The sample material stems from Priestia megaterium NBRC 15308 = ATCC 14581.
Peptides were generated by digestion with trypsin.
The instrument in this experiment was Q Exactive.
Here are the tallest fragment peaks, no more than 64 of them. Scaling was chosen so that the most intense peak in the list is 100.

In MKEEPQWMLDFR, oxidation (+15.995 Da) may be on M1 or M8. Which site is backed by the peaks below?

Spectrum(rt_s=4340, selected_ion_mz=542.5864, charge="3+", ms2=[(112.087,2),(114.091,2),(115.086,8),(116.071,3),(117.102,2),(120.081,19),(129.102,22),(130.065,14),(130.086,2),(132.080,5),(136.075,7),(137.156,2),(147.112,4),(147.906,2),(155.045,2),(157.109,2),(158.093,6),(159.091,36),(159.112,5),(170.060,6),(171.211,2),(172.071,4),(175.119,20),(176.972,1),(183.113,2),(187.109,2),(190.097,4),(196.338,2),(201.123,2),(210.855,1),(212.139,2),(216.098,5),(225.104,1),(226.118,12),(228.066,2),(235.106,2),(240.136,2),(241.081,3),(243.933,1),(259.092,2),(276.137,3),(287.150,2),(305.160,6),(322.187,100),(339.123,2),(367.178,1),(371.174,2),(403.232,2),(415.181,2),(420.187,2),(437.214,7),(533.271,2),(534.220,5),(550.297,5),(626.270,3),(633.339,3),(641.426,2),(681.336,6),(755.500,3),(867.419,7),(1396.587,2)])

Modification site M1, peptide M(ox)KEEPQWMLDFR. The observation of b4 at 534.220, y5 at 681.336 and y6 at 867.419 is consistent with M1 and inconsistent with M8.

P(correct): 99%
Identified fragments:
  112.087 immonium R-NH3
  120.081 immonium F
  157.109 y1-H2O
  158.093 y1-NH3
  159.091 immonium W
  175.119 y1
  212.139 b2-CH4SO
  226.118 internal PQ
  241.081 internal EE-H2O
  259.092 internal EE
  276.137 b2
  305.160 y2-NH3
  322.187 y2
  420.187 y3-NH3
  437.214 y3
  533.271 y4-NH3
  534.220 b4
  550.297 y4
  681.336 y5
  867.419 y6